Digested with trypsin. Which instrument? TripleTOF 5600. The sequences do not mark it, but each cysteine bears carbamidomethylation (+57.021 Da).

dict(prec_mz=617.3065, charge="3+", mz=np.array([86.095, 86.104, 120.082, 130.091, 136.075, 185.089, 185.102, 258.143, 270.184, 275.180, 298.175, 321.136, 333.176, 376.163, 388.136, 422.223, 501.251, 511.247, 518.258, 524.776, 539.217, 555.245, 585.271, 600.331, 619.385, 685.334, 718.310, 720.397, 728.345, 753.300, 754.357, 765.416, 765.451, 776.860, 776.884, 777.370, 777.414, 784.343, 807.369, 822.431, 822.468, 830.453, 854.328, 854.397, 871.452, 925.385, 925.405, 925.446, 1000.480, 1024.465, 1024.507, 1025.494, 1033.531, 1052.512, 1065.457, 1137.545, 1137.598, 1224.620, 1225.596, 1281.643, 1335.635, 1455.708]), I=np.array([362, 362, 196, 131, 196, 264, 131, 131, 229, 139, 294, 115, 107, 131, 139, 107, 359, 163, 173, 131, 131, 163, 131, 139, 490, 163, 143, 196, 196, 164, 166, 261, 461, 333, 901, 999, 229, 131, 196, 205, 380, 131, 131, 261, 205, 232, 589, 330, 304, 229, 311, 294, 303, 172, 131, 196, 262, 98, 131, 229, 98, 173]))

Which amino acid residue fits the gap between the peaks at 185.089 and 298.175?
Peak-to-peak difference 113.086; matches leucine or isoleucine (L/I), residue mass 113.084.

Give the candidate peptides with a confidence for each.
(ac)-AAIPSSGSLVATHDYYR (0.99)

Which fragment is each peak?
L/I immonium 86.095 | Y immonium 136.075 | b2 185.089 | a3 270.184 | b3 298.175 | y3 501.251 | y13^2 728.345 | y14^2 776.884 | y7 925.405 | y8 1024.465 | y10 1224.620 | y11 1281.643 | y13 1455.708